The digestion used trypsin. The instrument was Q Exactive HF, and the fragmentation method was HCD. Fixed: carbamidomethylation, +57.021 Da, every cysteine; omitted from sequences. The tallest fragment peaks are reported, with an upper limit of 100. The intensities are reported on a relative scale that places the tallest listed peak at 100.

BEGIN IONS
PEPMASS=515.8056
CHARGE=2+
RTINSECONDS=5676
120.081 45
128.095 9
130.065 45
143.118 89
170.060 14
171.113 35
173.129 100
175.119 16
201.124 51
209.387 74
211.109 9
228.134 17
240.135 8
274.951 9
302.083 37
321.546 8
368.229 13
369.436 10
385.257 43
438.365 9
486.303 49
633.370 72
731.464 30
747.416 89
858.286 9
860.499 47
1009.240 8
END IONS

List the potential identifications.
GILNFTPLR
Estimated confidence: very high

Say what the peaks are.
imm F at 120.081, a2 at 143.118, b2 at 171.113, y1 at 175.119, int. LN at 228.134, y3-NH3 at 368.229, y3 at 385.257, y4 at 486.303, y5 at 633.370, y6 at 747.416, y7 at 860.499

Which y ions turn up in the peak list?
y1, y3, y4, y5, y6 and y7.

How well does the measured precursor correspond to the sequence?
Calculated m/z: 515.8058; error: -0.5 ppm.

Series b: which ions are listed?
b2.